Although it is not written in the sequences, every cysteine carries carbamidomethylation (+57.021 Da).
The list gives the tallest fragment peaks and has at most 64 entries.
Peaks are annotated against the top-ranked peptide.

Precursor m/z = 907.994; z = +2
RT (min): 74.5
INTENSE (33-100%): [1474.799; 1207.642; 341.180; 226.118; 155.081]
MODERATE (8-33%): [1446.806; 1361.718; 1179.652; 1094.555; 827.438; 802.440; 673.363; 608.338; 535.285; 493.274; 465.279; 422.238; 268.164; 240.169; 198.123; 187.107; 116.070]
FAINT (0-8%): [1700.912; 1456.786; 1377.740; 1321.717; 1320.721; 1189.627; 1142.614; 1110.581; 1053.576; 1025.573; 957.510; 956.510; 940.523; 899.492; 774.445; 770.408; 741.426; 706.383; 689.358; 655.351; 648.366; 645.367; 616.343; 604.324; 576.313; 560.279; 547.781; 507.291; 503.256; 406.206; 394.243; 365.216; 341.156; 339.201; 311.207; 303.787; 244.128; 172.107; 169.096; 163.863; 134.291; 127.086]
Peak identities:
116.07  y(1)
127.09  a(2)
155.08  b(2)
406.21  b(5)
503.26  b(6)
560.28  b(7)
645.37  a(8)
655.35  b(8)-18
673.36  b(8)
770.41  b(9)
827.44  b(10)
1142.61  y(13)
Top candidate: GPPGPPGLPGPPGLPGLPGSP [moderate]

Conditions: Organism of origin: Actinia fragacea. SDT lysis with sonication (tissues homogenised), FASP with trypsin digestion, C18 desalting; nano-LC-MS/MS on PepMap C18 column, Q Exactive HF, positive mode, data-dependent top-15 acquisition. Recorded for this sample: extract: SDT buffer protein extract, trypsin digest. The protease here was trypsin. Mass spectrometer: Q Exactive HF. Fragmentation method: HCD.